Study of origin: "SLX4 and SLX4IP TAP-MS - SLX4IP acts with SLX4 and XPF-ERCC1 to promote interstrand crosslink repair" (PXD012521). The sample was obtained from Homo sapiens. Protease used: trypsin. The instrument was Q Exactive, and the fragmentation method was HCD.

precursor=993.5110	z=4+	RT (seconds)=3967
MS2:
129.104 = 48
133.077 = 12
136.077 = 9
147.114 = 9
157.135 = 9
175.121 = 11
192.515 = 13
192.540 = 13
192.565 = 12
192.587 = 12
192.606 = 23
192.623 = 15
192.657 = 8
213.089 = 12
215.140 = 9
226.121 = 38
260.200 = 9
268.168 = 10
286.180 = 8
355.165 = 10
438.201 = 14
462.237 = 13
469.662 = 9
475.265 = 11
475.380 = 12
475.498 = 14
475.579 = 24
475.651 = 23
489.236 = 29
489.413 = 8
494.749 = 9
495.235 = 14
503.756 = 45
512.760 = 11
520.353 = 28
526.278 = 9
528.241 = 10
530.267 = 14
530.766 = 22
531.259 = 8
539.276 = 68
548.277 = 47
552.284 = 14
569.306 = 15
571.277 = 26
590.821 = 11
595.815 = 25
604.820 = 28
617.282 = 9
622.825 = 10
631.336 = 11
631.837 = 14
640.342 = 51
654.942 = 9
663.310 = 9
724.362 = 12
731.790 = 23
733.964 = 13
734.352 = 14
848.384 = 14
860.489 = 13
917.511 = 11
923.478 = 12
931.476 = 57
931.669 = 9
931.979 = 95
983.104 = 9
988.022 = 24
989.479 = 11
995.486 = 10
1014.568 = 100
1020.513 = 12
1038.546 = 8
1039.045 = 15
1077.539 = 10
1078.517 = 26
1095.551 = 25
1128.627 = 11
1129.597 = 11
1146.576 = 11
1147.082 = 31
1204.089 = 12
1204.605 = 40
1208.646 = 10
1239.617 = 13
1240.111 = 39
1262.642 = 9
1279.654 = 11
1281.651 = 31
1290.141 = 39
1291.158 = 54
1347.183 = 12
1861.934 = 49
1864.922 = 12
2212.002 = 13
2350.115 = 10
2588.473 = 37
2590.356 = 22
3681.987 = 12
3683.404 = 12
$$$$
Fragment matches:
* 147.114 = y1
* 260.200 = y2
* 520.353 = y4
* 860.489 = y7
* 917.511 = y8
* 1014.568 = y9
* 1128.627 = y10
* 1861.934 = y16
* 931.476 = y16^2
* 988.022 = y17^2
* 1038.546 = y18^2
* 1146.576 = y20^2
* 1204.089 = y21^2
* 1239.617 = y22^2
* 1290.141 = y23^2
* 1281.651 = y36^3
* 569.306 = b5
* 923.478 = b9
* 462.237 = b9^2
* 512.760 = b10^2
* 1095.551 = b11
* 548.277 = b11^2
* 1208.646 = b12
* 604.820 = b12^2
* 1279.654 = b13
* 640.342 = b13^2
* 129.104 = y1-H2O
* 552.284 = b5-NH3
* 503.756 = b10-H2O^2
* 1077.539 = b11-H2O
* 1078.517 = b11-NH3
* 539.276 = b11-H2O^2
* 595.815 = b12-H2O^2
* 1262.642 = b13-NH3
* 631.336 = b13-H2O^2
* 631.837 = b13-NH3^2
* 213.089 = int PD
* 215.140 = int IT
* 226.121 = int PQ
* 268.168 = int TAL-H2O
* 286.180 = int TAL
* 355.165 = int PDAA
* 438.201 = int PQPD
* 571.277 = int PESEK
* 136.077 = imm Y
* 931.979 = y16^2 iso1
* 1039.045 = y18^2 iso1
Likeliest peptide: QSKPQPDAATALAITADSETLPESEKYNPGPQDFLLK
Posterior probability: 0.99
Runners-up: none found
Mods: none
Chemical formula: C175H276N44O61
Intensity explained: 59%
Source protein: DNA repair endonuclease XPF (ERCC4, Q92889)
Location: 818-854
Protein's organism: Homo sapiens
Precursor neutral mass: 3970.015 Da
Residues the ladder does not order: S2-Q5, P6-A9, S18-E19, P22-Y27, P31-D33, F34-L35